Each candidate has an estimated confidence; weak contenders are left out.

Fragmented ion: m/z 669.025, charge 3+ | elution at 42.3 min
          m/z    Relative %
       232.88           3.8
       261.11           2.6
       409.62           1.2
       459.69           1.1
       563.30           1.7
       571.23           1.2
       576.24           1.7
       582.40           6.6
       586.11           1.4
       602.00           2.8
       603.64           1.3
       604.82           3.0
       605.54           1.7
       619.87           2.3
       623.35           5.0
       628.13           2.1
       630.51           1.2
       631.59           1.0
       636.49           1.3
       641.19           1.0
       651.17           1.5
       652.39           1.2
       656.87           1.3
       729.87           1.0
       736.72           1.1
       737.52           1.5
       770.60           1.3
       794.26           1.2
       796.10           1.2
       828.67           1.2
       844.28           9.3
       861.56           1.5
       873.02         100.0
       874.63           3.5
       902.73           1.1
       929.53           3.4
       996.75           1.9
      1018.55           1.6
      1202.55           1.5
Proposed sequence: FIGPSSTIIDLMGNKANAR
Probability correct: 0.90
PTMs: none; Molecular formula: C87H145N25O27S; Calculated mass: 2004.0462 Da; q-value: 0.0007; Source protein: Biotin carboxylase (C8U37_10971, A0A2T5IKF4); Organism: Trichococcus patagoniensis; Order taken from the database: G3-I8, I9-R19
Annotated peaks:
| m/z | ion |
|---|---|
| 261.11 | b2 |
| 582.40 | y17³⁺ |
| 602.00 | y11²⁺ |
| 844.28 | y16²⁺ or y8-NH3 |
| 873.02 | y17²⁺ |
| 929.53 | y18²⁺ |

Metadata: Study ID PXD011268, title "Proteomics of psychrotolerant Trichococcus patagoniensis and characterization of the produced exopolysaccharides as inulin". The material is from Trichococcus patagoniensis. Sample details: strain: DSM 18806T; material: cells; treatment: growth at 30 °C; extract: French press lysate, in-gel tryptic digest; fraction: gel slice b. Proteins were subjected to digestion with trypsin. Acquired on LTQ Orbitrap with CID. Expect fragment mass errors of up to 0.5 m/z.